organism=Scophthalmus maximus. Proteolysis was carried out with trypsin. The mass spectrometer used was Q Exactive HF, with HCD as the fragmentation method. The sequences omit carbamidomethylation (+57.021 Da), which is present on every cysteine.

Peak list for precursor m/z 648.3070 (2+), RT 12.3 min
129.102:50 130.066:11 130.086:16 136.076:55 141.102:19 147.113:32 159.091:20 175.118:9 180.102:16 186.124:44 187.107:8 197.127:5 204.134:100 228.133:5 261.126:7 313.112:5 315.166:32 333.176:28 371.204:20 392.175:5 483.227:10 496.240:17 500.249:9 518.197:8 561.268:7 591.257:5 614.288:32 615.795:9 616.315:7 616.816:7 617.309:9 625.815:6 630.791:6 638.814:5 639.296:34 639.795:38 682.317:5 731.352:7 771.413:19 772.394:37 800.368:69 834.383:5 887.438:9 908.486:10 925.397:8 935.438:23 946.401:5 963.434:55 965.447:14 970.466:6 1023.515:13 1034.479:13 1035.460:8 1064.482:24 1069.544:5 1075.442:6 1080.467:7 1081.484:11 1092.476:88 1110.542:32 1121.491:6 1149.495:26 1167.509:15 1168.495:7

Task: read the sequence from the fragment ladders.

The precursor appears at m/z 648.3070 with charge 2+; its neutral mass is 1294.599 Da.

y ladder from the C-terminus, baseline water + proton = 19.018:
y1 147.113: +128.095 = K
y2 204.134: +57.021 = G
y3 333.176: +129.042 = E
y4 496.240: +163.064 = Y
y5 682.317: +186.077 = W
y7 925.397: +243.080 = possibly D + Q, or E + N
From the last y ion up to MH+: 370.21 = a gap (residues unknown)

b series | from N-terminus | start H+ (1.007):
b? 371.204: +370.197 = a gap (residues unknown)
b? 500.249: +129.045 = E
b? 614.288: +114.039 = N
b? 800.368: +186.080 = W
b? 963.434: +163.066 = Y
b? 1092.476: +129.042 = E
b? 1149.495: +57.019 = G
Step from the last b ion to MH+ less water: 128.10 = K

Together the steps give [gap 370.197]ENWYEGK, with each open stretch written as its mass.

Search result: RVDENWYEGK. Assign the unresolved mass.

- RVD: calculated 370.196, observed 370.197
The peptide's calculated mass is 1294.594 Da.

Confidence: 99%
Peak annotations: y1 (147.113), y2 (204.134), y3 (333.176), y4 (496.240), y5 (682.317), y7 (925.397), b3 (371.204), b4 (500.249), b5 (614.288), b6 (800.368), b7 (963.434), b8 (1092.476), b9 (1149.495), y1-H2O (129.102), y1-NH3 (130.086), y2-H2O (186.124), y2-NH3 (187.107), y3-H2O (315.166), y9-H2O (1121.491), b6-NH3^2 (392.175), b7-NH3 (946.401), b8-NH3 (1075.442), a7 (935.438), a8 (1064.482), p-H2O^2 (639.296), p-NH3^2 (639.795), imm. Y (136.076), imm. W (159.091)